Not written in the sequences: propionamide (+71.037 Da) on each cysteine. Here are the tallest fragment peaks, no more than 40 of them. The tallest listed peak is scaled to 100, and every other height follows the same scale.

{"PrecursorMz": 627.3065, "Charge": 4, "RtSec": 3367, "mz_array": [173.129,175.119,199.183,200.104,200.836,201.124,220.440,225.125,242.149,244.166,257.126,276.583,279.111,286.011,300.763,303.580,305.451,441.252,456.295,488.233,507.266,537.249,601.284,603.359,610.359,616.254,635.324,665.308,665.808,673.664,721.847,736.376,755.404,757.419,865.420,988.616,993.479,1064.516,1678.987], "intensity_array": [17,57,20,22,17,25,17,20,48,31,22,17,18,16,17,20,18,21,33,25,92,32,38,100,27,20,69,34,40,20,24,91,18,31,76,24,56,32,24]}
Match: LQEDKEQMAQQLAQETQGFQR 0.99
Elemental formula: C104H168N32O38S
Precursor error: +2.0 ppm
Share of listed intensity explained: 58%
Cleavages seen: 11 of 20
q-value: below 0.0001
Protein match: Plectin (PLEC, A0A3Q1MRS3)
Location: 2513-2533
Organism: Bos taurus
Measured neutral mass: 2505.197 Da
Fragment ions: y1 at 175.12, internal-AQ at 200.10, b2-NH3 at 225.13, b2 at 242.15, internal-QQ at 257.13, y8-H2O++ at 488.23, y4 at 507.27, b9++ at 537.25, b10++ at 601.28, y5 at 635.32, b11++ at 665.31, b11++ isotope at 665.81, b12++ at 721.85, y6 at 736.38, y7 at 865.42, y8 at 993.48, y9 at 1064.52

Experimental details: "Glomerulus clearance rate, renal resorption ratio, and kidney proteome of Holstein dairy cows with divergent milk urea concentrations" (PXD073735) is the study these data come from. The sample was sourced from Bos taurus. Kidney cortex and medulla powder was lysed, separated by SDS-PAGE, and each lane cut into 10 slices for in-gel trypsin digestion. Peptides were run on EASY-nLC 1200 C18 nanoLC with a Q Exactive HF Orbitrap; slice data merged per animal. Experimental condition: strain: German Holstein; material: kidney cortex and medulla; medium: total mixed ration, 15% crude protein. Peptides were produced with trypsin as the protease. Measurements were performed with Q Exactive HF as the instrument.